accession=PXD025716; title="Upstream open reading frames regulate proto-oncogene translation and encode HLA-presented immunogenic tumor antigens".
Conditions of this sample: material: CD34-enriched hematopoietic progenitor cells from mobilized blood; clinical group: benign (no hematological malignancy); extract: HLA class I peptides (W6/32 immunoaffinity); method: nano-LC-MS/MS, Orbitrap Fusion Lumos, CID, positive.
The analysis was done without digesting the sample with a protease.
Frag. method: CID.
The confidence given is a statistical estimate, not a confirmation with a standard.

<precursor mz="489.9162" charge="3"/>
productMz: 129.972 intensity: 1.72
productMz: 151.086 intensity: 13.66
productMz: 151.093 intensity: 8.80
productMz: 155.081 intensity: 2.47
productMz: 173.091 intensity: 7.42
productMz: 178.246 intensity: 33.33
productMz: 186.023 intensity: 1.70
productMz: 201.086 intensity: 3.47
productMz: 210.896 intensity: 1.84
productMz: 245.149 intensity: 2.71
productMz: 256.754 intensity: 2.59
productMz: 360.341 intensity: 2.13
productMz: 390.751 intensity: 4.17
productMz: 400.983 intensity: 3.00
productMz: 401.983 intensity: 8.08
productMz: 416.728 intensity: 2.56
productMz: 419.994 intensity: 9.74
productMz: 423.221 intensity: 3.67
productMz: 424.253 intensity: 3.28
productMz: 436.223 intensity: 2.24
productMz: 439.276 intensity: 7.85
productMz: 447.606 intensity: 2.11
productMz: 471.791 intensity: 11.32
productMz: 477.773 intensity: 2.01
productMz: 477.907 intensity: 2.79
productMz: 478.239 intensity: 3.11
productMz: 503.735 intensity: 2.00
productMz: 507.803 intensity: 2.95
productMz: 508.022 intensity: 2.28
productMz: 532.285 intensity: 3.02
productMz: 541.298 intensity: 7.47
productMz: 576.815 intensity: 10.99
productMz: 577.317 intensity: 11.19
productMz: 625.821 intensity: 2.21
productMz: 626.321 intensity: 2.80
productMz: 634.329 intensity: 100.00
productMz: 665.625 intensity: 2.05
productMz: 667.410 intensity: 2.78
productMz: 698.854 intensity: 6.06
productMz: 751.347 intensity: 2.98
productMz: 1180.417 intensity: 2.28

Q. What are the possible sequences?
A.
  AEDALHNLDRKW (confidence 99%)

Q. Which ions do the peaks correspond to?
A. 634.329 y10^2 | 577.317 y9^2+i | 576.815 y9^2 | 541.298 y8^2 | 173.091 a2 | 698.854 y11^2 | 423.221 y10^3 | 201.086 b2 | 626.321 y10-NH3^2+i | 245.149 y3^2 | 625.821 y10-NH3^2